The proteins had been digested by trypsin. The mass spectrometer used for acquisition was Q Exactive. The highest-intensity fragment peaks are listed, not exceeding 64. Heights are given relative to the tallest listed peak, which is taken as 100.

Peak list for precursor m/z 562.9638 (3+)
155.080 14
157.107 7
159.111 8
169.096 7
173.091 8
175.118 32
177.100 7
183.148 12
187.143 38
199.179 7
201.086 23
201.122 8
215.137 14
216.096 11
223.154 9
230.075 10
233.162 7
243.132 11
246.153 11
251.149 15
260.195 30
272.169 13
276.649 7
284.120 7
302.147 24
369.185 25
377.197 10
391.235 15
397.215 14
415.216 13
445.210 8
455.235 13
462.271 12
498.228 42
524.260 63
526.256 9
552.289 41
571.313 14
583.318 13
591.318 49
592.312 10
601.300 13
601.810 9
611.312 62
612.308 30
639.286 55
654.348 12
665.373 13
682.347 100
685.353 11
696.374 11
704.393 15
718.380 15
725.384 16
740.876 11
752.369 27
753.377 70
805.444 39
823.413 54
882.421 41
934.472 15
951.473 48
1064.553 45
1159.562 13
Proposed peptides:
#1 APGFIHLQALDFMAR 0.99
PTMs: none
Theoretical neutral mass: 1685.8712 Da
Backbone bonds with an ion: 11 of 14
Residues the ladder does not order: A1-P2, G3-I5
Ion assignments: [(175.118, "y1"), (246.153, "y2"), (377.197, "y3"), (524.260, "y4"), (639.286, "y5"), (752.369, "y6"), (823.413, "y7"), (951.473, "y8"), (1064.553, "y9"), (601.300, "y10^2"), (169.096, "b2"), (157.107, "y1-H2O"), (592.312, "y10-H2O^2"), (302.147, "internal PGF"), (455.235, "internal GFIH"), (552.289, "internal PGFIH"), (665.373, "internal PGFIHL")]